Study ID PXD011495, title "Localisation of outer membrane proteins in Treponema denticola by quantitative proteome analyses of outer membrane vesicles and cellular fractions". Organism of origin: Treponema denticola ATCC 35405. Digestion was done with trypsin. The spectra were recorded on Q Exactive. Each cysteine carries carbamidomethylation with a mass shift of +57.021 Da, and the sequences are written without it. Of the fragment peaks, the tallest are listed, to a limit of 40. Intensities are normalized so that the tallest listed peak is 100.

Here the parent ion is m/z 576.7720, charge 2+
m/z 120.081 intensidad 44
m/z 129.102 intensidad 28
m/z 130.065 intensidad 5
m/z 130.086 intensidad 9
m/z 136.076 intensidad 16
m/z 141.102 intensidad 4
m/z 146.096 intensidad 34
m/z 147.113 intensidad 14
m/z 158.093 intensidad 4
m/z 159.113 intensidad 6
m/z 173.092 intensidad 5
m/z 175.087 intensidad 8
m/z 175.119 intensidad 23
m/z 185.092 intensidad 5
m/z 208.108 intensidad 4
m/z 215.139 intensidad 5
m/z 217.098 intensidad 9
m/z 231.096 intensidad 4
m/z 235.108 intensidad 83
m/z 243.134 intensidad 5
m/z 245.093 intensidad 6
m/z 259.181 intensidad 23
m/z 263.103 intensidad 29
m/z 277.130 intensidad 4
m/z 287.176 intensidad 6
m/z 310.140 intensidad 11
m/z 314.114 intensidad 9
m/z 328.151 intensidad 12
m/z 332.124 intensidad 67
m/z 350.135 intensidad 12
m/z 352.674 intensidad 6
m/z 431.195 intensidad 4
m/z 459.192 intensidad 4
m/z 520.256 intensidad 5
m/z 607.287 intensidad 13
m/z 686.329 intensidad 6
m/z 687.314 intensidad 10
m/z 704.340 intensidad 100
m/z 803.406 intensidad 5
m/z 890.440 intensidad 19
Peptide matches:
1. DFSVPSE(+14.02)MAR, probability 0.85
2. something else, probability 0.15
Modified residues: methylation on E7; Calculated mass: 1151.5281 Da; Precursor mass error: +1.2 ppm; Share of listed intensity explained: 71%; Cleavages seen: 6 of 9; Protein match: Lipoprotein (TDE_0731, Q73PR5); Residues: 96-105; Measured neutral mass: 1151.529 Da; Residues the ladder does not order: D1-F2, E7-A9
Matched peaks: y(6) at 704.34, a(2) at 235.11, b(3)-H2O at 332.12, imm F at 120.08, b(2) at 263.10, y(1) at 175.12, y(8) at 890.44, y(5) at 607.29, internal PSE(+14.02) at 328.15, b(3) at 350.14, internal PSE(+14.02)-H2O at 310.14, y(6)-NH3 at 687.31, y(6)-H2O at 686.33, b(2)-H2O at 245.09, y(6)++ at 352.67, internal PS at 185.09, y(7) at 803.41, y(4) at 520.26, b(4)-H2O at 431.20, internal PSE(+14.02)M at 459.19, y(1)-NH3 at 158.09, internal SE(+14.02) at 231.10